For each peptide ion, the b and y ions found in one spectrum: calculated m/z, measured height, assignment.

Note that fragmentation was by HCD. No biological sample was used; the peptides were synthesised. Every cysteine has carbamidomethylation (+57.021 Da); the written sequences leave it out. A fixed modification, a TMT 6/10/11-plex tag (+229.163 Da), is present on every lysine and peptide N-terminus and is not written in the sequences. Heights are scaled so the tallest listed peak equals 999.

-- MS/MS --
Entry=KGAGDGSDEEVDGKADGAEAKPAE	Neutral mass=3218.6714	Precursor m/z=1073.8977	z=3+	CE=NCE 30
Peak m/z   Intensity  label
--------------------------------
316.150    40         y3
444.271    60         b5^2
573.811    40         b8^2
587.428    80         b1
638.333    20         b9^2
673.408    50         y4
702.854    20         b10^2
715.487    20         b3
744.445    80         y5
752.388    20         b11^2
772.938    20         y11^2
801.449    999        y12^2
809.902    90         b12^2
858.962    50         y13^2
873.488    20         y6
887.535    290        b5
908.496    70         y14^2
944.525    20         y7
973.018    50         y15^2
1001.547   360        y8
1017.041   100        b14^2
1037.539   130        y16^2
1052.560   60         b15^2
1110.073   480        b16^2
1116.573   30         y9
1146.615   90         b8
1167.079   220        y19^2
1174.103   20         b18^2
1187.611   50         y10
1238.624   60         b19^2
1274.143   20         b20^2
1317.133   30         y23^2
1601.890   20         y12
1618.796   50         b12

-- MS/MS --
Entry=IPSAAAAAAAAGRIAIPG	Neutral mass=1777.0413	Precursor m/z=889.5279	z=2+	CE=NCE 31
Peak m/z   Intensity  label
--------------------------------
173.092    120        y2
343.254    999        b1
527.339    20         b3
598.376    30         b4
654.883    60         b13^2
669.413    40         b5
711.425    30         b14^2
718.404    20         y17^2
740.450    40         b6
746.943    110        b15^2
754.457    30         y8
803.486    509        b16^2
811.488    30         b7
825.494    40         y9
852.012    50         b17^2
882.525    30         b8
896.531    40         y10
953.562    30         b9
967.568    40         y11
1038.605   50         y12
1109.643   70         y13
1180.680   50         y14
1251.717   20         y15
1435.802   859        y17

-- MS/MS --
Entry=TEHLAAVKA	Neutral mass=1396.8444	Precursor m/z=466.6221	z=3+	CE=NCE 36
Peak m/z   Intensity  label
--------------------------------
299.163    619        b3^2
331.218    80         b1
355.705    180        b4^2
391.224    200        b5^2
426.742    60         b6^2
447.313    380        y2
460.260    979        b2
546.381    300        y3
597.319    999        b3
617.418    490        y4
688.456    450        y5
710.403    30         b4
781.441    30         b5
801.540    60         y6
852.478    20         b6

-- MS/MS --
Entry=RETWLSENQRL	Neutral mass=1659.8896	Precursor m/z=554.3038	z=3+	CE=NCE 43
Peak m/z   Intensity  label
--------------------------------
132.102    80         y1
193.639    140        b1^2
258.161    130        b2^2
288.203    90         y2
308.684    140        b3^2
386.271    50         b1
401.724    210        b4^2
416.262    90         y3
458.266    210        b5^2
501.782    250        b6^2
515.314    60         b2
530.305    330        y4
566.303    320        b7^2
616.362    100        b3
623.325    200        b8^2
659.347    180        y5
687.354    140        b9^2
746.379    999        y6
802.441    160        b4
859.463    260        y7
1146.590   40         y9

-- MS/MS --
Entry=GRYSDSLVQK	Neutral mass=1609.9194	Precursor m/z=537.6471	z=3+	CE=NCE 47
Peak m/z   Intensity  label
--------------------------------
222.150    250        b2^2
287.192    90         b1
303.682    50         b3^2
347.198    100        b4^2
376.276    739        y1
404.711    999        b5^2
443.293    80         b2
448.227    280        b6^2
504.334    539        y2
504.769    110        b7^2
554.303    40         b8^2
603.403    210        y3
693.388    30         b4
716.487    20         y4
803.519    40         y5
808.415    220        b5
895.447    80         b6
1008.531   40         b7

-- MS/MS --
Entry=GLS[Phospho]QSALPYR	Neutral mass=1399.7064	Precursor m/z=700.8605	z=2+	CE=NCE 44
Peak m/z   Intensity  label
--------------------------------
175.119    999        y1
287.192    609        b1
338.182    70         y2
400.276    280        b2
435.235    500        y3
548.319    120        y4
619.356    100        y5
706.388    100        y6
834.447    50         y7

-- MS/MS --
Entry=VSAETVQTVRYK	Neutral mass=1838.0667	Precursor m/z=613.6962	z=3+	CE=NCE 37
Peak m/z   Intensity  label
--------------------------------
329.239    440        b1
376.276    508        y1
397.758    102        y4^2
416.271    85         b2
448.282    51         y5^2
487.308    135        b3
512.311    51         y6^2
539.339    491        y2
612.369    322        y8^2
616.350    491        b4
650.875    220        b10^2
676.890    119        y9^2
695.440    85         y3
712.409    237        y10^2
717.398    559        b5
755.925    999        y11^2
816.466    305        b6
944.525    85         b7
1023.615   85         y6
1223.731   51         y8